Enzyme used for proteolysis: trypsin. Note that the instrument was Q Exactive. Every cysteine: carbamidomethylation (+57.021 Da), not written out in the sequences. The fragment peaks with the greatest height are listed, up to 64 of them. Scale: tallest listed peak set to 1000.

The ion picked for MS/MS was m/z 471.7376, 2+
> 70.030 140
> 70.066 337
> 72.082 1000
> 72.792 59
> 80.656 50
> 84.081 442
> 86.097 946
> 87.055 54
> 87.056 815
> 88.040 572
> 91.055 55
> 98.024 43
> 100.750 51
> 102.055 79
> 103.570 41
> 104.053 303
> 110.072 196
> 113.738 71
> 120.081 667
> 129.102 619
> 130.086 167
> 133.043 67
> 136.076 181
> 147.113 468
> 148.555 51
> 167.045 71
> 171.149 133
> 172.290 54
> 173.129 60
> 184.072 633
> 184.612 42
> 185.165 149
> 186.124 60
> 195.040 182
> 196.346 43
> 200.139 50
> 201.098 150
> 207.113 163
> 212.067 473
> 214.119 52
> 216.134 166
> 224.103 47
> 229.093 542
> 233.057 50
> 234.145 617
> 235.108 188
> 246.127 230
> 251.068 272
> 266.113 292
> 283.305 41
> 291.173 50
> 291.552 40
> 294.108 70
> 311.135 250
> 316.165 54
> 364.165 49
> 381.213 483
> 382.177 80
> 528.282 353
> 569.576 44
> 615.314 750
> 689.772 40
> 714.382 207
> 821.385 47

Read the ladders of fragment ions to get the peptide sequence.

Precursor: m/z 471.7376; charge: 2+; neutral mass: 941.461 Da.

y series, read from the C-terminus, starting from water plus a proton (19.018):
y1 147.113: +128.095 = K
y2 234.145: +87.032 = S
y3 381.213: +147.068 = F
y4 528.282: +147.069 = F
y5 615.314: +87.032 = S
y6 714.382: +99.068 = V
Interval from the last y ion to the full peptide (MH+): 228.09 = a gap that fits M + P, or N + N (order open)

Putting the steps together: <228.09>VSFFSK. This is not a full sequence.

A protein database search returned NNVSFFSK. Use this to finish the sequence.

- NN: calculated 228.086, observed 228.09
The peptide's calculated mass is 941.461 Da.

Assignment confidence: very strong, 99%
Peak assignments: 72.082 is immonium V | 84.081 is immonium K-NH3 | 87.056 is a1+ | 120.081 is immonium F | 129.102 is y1-H2O+ | 130.086 is y1-NH3+ | 147.113 is y1+ | 186.124 is internal NV-CO | 201.098 is a2+ | 207.113 is internal SF-CO | 212.067 is b2-NH3+ | 214.119 is internal NV | 216.134 is y2-H2O+ | 229.093 is b2+ | 234.145 is y2+ | 235.108 is internal SF | 311.135 is b3-NH3+ | 364.165 is internal SFF-H2O | 381.213 is y3+ | 382.177 is internal SFF | 528.282 is y4+ | 615.314 is y5+ | 714.382 is y6+